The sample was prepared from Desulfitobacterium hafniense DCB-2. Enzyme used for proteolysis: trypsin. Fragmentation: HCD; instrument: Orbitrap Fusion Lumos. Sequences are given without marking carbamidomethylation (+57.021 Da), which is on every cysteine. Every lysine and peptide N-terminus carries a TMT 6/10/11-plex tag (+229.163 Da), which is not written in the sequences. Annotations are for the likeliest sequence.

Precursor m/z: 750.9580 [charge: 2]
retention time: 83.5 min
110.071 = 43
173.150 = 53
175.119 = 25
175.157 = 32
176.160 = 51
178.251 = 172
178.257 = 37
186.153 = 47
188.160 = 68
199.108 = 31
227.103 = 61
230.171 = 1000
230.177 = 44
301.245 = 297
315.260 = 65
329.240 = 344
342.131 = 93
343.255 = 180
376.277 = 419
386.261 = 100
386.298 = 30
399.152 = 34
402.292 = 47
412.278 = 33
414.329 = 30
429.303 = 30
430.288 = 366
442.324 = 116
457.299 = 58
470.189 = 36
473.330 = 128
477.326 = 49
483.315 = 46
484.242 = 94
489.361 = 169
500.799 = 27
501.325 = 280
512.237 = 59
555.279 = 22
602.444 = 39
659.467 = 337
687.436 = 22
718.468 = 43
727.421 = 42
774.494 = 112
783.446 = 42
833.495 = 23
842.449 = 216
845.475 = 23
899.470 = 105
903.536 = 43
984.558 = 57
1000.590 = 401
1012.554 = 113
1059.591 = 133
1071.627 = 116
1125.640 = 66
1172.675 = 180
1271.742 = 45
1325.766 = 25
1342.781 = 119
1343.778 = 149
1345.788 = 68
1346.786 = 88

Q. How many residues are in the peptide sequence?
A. It has 10 residues.

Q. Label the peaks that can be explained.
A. y1 = 376.28, y2 = 489.36, y3 = 602.44, y4 = 659.47, y5 = 774.49, y6 = 903.54, y7 = 1000.59, y7++ = 500.80, y8 = 1071.63, y9 = 1172.68, b1 = 329.24, b2 = 430.29, b3 = 501.33, b5 = 727.42, b6 = 842.45, b7 = 899.47, b8 = 1012.55, b9 = 1125.64, b2-H2O = 412.28, b3-H2O = 483.32, a1 = 301.25, a2 = 402.29, a3 = 473.33, a8 = 984.56, internal-PE-CO = 199.11, internal-PE = 227.10, internal-PED = 342.13, internal-PEDG = 399.15, internal-PEDGL = 512.24, intact tag = 230.17

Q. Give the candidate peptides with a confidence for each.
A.
1) VTAPEDGLIK: very strong

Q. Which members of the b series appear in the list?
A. b1, b2, b3, b5, b6, b7, b8 and b9.